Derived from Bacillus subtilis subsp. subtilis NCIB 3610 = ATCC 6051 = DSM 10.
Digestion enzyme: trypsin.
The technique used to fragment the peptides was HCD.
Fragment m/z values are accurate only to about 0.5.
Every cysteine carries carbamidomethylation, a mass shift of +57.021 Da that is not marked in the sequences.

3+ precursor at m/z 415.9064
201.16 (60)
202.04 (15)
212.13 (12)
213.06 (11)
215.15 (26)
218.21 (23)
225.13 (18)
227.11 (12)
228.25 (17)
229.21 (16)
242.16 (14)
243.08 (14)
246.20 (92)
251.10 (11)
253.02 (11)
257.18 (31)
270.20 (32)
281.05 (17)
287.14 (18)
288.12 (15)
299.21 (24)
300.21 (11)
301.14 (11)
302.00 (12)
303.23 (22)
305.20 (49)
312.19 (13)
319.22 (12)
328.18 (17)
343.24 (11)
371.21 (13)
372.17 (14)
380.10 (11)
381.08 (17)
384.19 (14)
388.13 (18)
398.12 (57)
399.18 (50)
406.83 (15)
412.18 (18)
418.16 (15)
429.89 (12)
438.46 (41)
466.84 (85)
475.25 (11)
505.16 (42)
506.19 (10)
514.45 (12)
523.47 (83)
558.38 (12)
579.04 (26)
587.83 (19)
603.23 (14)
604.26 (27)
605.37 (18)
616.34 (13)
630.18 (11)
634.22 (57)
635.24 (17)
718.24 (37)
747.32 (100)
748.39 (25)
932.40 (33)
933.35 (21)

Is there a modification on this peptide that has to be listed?
None.

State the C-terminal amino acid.
Lysine, symbol K.

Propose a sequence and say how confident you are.
AEIGKLESLSAK
Chance of being right: 99%

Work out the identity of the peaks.
201.16 is b2; 218.21 is y2; 305.20 is y3; 371.21 is b4 or b7++; 418.16 is y4; 438.46 is y8++; 466.84 is y9++; 505.16 is y5; 506.19 is y5 M+1; 523.47 is y10++; 587.83 is y11++; 634.22 is y6; 635.24 is y6 M+1; 747.32 is y7; 748.39 is y7 M+1; 932.40 is y9; 933.35 is y9 M+1